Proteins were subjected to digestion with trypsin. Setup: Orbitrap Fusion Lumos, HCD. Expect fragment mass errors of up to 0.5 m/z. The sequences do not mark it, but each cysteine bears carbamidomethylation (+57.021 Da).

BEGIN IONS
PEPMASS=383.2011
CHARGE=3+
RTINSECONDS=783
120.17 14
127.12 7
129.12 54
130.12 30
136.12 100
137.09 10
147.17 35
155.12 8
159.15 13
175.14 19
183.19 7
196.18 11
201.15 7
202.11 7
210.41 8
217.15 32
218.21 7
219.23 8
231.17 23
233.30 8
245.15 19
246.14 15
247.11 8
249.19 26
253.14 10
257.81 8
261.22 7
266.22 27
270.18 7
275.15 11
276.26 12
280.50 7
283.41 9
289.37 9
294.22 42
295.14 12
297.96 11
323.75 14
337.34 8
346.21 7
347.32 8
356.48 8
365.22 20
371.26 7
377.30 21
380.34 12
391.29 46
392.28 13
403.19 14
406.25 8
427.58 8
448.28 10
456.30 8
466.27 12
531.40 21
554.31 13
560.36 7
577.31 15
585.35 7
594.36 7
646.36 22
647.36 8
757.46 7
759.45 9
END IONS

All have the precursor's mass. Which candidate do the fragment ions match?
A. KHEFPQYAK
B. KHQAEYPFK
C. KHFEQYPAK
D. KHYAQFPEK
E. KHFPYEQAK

Option B: KHQAEYPFK. Matched b and y ions stand at 4 for A, 12 for B, 3 for C, 3 for D and 5 for E.

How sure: 99%
Identified fragments:
m/z 120.17: Imm-F
m/z 129.12: y1-H2O
m/z 136.12: Imm-Y
m/z 147.17: y1
m/z 196.18: y3++
m/z 233.30: b4++
m/z 249.19: b2-NH3
m/z 266.22: b2
m/z 276.26: y2-H2O
m/z 294.22: y2
m/z 297.96: b5++
m/z 391.29: y3
m/z 392.28: y3 13C
m/z 554.31: y4
m/z 594.36: b5
m/z 757.46: b6